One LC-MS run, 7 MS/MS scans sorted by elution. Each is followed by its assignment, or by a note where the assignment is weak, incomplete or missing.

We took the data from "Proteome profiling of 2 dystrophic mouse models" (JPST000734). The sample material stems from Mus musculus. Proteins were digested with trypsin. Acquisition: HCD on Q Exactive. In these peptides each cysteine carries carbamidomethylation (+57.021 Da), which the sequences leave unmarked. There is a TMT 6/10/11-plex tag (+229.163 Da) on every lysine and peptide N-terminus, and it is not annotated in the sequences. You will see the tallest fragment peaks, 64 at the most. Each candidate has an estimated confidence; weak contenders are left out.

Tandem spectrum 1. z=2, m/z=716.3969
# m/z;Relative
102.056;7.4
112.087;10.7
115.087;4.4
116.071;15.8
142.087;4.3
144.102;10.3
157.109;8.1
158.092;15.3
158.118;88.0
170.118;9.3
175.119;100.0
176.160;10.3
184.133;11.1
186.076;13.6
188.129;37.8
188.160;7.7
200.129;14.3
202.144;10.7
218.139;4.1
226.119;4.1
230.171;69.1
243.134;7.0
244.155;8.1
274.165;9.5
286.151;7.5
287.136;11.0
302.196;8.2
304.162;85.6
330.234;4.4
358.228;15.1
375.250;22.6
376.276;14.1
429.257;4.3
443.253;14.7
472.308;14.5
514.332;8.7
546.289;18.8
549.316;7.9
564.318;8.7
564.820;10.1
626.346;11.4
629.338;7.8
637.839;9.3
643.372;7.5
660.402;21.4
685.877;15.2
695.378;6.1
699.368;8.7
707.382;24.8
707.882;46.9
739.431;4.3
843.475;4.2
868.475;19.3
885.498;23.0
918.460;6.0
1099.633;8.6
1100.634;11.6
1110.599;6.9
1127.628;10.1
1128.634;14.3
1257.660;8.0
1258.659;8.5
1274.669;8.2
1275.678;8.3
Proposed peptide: QRELEIEER picked at isotope +1
Reliability: 0.99
Matched intensity: 56%; Protein: Eukaryotic translation initiation factor 3 subunit A (Eif3a, P23116); Protein positions: 860-868; Protein's organism: Mus musculus; Observed mass: 1430.779 Da (M+1 peak)
Fragment matches: Imm-E (102.056) | Imm-R-NH3 (112.087) | y1-H2O (157.109) | y1-NH3 (158.092) | y1 (175.119) | whole tag (230.171) | y2-H2O (286.151) | y2-NH3 (287.136) | y2 (304.162) | a1 (330.234) | b1 (358.228) | b5^2 (443.253) | b2 (514.332) | y4 (546.289) | b7^2 (564.318) | b7^2 isotope (564.820) | b3-NH3 (626.346) | b3 (643.372) | parent-NH3^2 (707.382) | parent-NH3^2 isotope (707.882) | b4-NH3 (739.431) | b5-NH3 (868.475) | b5 (885.498) | a7 (1099.633) | a7 isotope (1100.634) | b7-NH3 (1110.599) | b7 (1127.628) | b7 isotope (1128.634)

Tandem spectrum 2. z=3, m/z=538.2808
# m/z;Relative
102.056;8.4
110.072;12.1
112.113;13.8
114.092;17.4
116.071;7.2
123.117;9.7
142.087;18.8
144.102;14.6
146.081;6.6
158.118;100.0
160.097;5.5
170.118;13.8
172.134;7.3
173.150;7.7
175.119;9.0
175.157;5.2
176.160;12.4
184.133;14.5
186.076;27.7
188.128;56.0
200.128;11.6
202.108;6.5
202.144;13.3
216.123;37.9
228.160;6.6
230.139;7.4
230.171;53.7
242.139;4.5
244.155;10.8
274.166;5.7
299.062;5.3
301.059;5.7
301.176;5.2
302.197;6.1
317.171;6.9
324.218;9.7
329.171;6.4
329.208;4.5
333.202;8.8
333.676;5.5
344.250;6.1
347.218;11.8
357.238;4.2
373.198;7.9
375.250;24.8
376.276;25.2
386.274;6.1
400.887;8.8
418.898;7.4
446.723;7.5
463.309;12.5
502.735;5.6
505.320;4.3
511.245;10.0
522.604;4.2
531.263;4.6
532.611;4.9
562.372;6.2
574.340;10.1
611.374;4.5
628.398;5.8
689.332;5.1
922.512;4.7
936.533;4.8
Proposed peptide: RLEEPEESK and a calcium ion in place of two protons (+37.947 Da), position not fixed by the fragments
Reliability: 0.40
Observed mass: 1611.821 Da
Fragment matches: Imm-E (102.056) | whole tag (230.171) | y1 (376.276) | b1 (386.274) | y2 (463.309) | b6-NH3^2 (502.735) | b6^2 (511.245) | y3-H2O (574.340) | b3-NH3 (611.374) | b3 (628.398)

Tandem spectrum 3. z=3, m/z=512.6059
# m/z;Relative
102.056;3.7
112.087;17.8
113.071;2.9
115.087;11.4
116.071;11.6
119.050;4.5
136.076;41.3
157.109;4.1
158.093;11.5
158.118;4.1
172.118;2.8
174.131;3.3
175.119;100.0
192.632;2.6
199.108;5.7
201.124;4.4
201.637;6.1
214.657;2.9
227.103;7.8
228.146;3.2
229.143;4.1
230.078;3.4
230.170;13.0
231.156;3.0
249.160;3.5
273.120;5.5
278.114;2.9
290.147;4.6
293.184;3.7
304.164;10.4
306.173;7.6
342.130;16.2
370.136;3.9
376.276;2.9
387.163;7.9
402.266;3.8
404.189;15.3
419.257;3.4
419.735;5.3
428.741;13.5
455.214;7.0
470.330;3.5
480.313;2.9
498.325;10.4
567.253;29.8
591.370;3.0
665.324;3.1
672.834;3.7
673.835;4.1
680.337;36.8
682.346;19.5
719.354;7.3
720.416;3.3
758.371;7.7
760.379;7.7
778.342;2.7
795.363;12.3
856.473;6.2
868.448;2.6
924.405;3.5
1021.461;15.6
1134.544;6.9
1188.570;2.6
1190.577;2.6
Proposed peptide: no confident match
Observed mass: 1534.796 Da

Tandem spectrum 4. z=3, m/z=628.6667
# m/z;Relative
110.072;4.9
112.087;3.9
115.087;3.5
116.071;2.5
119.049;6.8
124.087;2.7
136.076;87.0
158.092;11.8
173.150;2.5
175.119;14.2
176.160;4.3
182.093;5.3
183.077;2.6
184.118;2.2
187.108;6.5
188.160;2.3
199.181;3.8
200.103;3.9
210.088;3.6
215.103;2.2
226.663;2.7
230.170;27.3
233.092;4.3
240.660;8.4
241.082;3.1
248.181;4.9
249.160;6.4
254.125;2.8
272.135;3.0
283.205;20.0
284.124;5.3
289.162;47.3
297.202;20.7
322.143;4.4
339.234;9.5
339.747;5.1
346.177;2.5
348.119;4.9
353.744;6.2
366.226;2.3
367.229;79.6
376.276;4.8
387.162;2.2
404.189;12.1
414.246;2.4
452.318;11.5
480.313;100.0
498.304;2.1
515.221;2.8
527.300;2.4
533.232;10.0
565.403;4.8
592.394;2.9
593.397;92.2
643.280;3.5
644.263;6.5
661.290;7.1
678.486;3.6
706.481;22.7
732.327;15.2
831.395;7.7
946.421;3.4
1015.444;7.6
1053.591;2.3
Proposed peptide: HILIYS(-18.01)DVAQEDGGR
Reliability: 0.75
Other contenders: HILIYSD(-18.01)VAQEDGGR (0.15)
Too few site-determining ions to place the modification firmly.
Protein: Myosin-binding protein C, fast-type (Mybpc2, Q5XKE0); Protein positions: 399-413; Protein's organism: Mus musculus; Observed mass: 1882.978 Da
Fragment matches, taking the likeliest candidate: Imm-H (110.072) | Imm-R-NH3 (112.087) | Imm-Y (136.076) | y1-NH3 (158.092) | y1 (175.119) | b1^2 (184.118) | internal-DV-CO (187.108) | internal-AQ (200.103) | internal-DV (215.103) | whole tag (230.170) | internal-YS(-18.01) (233.092) | b2^2 (240.660) | y3-NH3 (272.135) | internal-S(-18.01)DV (284.124) | y3 (289.162) | b3^2 (297.202) | y6-H2O^2 (322.143) | a1 (339.234) | internal-IYS(-18.01) (346.177) | internal-YS(-18.01)D (348.119) | b4^2 (353.744) | b1 (367.229) | y4-NH3 (387.162) | y4 (404.189) | a2 (452.318) | b2 (480.313) | y5-H2O (515.221) | b7^2 (527.300) | y5 (533.232) | a3 (565.403) | b3 (593.397) | y6-H2O (643.280) | y6-NH3 (644.263) | y6 (661.290) | a4 (678.486) | b4 (706.481) | y7 (732.327) | y8 (831.395) | y9 (946.421) | y10 (1015.444) | b7 (1053.591)

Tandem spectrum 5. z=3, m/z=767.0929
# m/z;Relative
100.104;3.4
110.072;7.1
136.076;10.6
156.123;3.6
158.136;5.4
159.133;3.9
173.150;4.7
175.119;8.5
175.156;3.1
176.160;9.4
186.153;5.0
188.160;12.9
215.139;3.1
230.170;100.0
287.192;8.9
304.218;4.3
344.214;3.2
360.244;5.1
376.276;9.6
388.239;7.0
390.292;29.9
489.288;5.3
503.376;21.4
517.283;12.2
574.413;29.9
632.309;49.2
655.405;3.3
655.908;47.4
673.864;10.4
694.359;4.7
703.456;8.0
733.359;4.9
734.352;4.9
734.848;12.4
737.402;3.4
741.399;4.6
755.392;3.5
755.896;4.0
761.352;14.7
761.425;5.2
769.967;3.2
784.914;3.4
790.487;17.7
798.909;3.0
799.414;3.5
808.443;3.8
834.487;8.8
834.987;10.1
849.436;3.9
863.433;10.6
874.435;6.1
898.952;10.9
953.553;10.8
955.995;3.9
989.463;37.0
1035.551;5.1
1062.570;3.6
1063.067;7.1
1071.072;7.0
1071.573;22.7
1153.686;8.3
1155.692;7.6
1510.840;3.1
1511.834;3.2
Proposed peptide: no peptide assigned
Observed mass: 2298.257 Da

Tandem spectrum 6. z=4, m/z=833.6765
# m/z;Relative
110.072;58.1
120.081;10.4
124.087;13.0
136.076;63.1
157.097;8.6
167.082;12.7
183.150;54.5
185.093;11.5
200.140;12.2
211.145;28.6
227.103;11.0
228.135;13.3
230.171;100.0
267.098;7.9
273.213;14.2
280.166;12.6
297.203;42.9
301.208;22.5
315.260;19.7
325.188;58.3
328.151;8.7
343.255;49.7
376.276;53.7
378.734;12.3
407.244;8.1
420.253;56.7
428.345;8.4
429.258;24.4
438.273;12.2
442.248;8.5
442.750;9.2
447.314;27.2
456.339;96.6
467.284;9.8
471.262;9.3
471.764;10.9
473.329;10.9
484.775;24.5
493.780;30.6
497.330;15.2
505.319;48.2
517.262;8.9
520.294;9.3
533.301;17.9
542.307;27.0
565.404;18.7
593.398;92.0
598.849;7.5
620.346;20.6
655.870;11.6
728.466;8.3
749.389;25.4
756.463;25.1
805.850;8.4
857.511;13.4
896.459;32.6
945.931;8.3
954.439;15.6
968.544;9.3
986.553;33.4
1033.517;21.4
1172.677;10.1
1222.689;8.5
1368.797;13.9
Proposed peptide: IIHYTEPINLPSLSDNTCHFEDEK picked at isotope +1
Reliability: 0.99
Matched intensity: 86%; Protein: MAM domain-containing glycosylphosphatidylinositol anchor protein 1 (Mdga1, Q0PMG2); Protein positions: 737-760; Protein's organism: Mus musculus; Observed mass: 3330.677 Da (M+1 peak)
Fragment matches: Imm-H (110.072) | Imm-F (120.081) | Imm-Y (136.076) | internal-PS-CO (157.097) | internal-PS-H2O (167.082) | internal-PI-CO (183.150) | internal-PS (185.093) | internal-IN-CO (200.140) | internal-PI (211.145) | internal-EP (227.103) | internal-IN (228.135) | whole tag (230.171) | b3^2 (297.203) | a1 (315.260) | internal-PIN (325.188) | internal-TEP (328.151) | b1 (343.255) | y1 (376.276) | b4^2 (378.734) | b5-H2O^2 (420.253) | a2 (428.345) | b5^2 (429.258) | internal-PINL (438.273) | b2 (456.339) | b6-H2O^2 (484.775) | b6^2 (493.780) | y2 (505.319) | y6^2 (517.262) | b7-H2O^2 (533.301) | b7^2 (542.307) | a3 (565.404) | b3 (593.398) | b8^2 (598.849) | y3 (620.346) | b9^2 (655.870) | a4 (728.466) | y4 (749.389) | b4 (756.463) | y11^2 (805.850) | b5 (857.511) | y5 (896.459) | y14-NH3^2 (945.931) | y14^2 (954.439) | b6-H2O (968.544) | b6 (986.553) | y6 (1033.517)

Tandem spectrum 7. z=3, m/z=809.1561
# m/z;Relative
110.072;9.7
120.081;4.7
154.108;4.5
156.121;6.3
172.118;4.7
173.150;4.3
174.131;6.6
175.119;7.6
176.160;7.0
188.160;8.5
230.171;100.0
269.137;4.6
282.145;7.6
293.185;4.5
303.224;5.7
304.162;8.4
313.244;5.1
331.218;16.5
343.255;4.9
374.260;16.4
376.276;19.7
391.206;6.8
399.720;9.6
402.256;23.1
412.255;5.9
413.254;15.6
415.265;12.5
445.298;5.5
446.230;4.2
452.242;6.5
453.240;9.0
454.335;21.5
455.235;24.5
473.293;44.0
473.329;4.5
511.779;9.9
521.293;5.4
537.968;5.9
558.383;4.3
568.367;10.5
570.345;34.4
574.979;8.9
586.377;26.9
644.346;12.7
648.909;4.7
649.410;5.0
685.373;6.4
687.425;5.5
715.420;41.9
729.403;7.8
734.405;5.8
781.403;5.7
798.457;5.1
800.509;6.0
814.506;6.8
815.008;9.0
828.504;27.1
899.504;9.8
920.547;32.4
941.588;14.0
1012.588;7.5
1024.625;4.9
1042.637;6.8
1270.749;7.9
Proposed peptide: TAAIEIITLDKPDP(+15.99)PK
Reliability: 0.60
Other contenders: TAAIEIITLDKP(+15.99)DPPK (0.10)
Too few site-determining ions to place the modification firmly.
Observed mass: 2424.446 Da
Fragment matches, taking the likeliest candidate: whole tag (230.171) | a1 (303.224) | b1 (331.218) | a2 (374.260) | y1 (376.276) | b2 (402.256) | a3 (445.298) | b3 (473.293) | y2 (473.329) | a4 (558.383) | b4-H2O (568.367) | internal-DKP (570.345) | b4 (586.377) | internal-DKPD (685.373) | a5 (687.425) | b5 (715.420) | y5 (798.457) | a6 (800.509) | b11^2 (814.506) | b11^2 isotope (815.008) | b6 (828.504) | b13^2 (920.547) | b7 (941.588) | b8-H2O (1024.625) | b8 (1042.637) | b10 (1270.749)